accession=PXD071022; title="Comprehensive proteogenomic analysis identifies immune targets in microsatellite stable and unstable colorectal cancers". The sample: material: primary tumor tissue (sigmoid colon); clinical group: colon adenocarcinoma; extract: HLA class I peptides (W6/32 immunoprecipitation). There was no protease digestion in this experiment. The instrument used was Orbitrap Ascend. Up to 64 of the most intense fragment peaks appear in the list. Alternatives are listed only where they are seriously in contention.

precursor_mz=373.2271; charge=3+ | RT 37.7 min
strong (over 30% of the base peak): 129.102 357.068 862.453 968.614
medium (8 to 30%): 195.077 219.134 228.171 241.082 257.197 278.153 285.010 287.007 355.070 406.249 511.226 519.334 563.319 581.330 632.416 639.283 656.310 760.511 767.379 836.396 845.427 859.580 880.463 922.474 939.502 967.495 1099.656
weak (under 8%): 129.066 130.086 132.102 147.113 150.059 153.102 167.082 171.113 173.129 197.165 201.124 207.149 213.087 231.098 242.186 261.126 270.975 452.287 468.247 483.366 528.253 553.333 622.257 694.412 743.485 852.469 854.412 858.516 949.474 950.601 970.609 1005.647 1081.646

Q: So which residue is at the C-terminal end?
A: Methionine, symbol M.

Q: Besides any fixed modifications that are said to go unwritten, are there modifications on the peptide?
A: Nope.

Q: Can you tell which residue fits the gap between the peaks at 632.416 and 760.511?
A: Gap of 128.095 observed, consistent with residue mass 128.095 for lysine (K).

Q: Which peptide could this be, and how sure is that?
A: EEVKLIKKM (99%)

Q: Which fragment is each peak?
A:
968.614 b8+
581.330 b5-H2O+
406.249 y3+
278.153 y2+
760.511 y6+
632.416 y5+
859.580 y7+
241.082 b2-H2O+
519.334 y4+
743.485 y6-NH3+
694.412 b6-H2O+
483.366 int. KLIK
950.601 b8-H2O+
970.609 y8-H2O+
468.247 b4-H2O+
231.098 a2+
150.059 y1+
261.126 y2-NH3+

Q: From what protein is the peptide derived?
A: Ferritin light chain (FTL, P02792), residues 137 to 145.

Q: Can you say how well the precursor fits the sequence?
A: Calculated m/z: 373.2265; error: +1.6 ppm.

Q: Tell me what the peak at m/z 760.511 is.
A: The ion y6+ gives the peak at m/z 760.511; it corresponds to the last 6 residues (KLIKKM), charge 1+.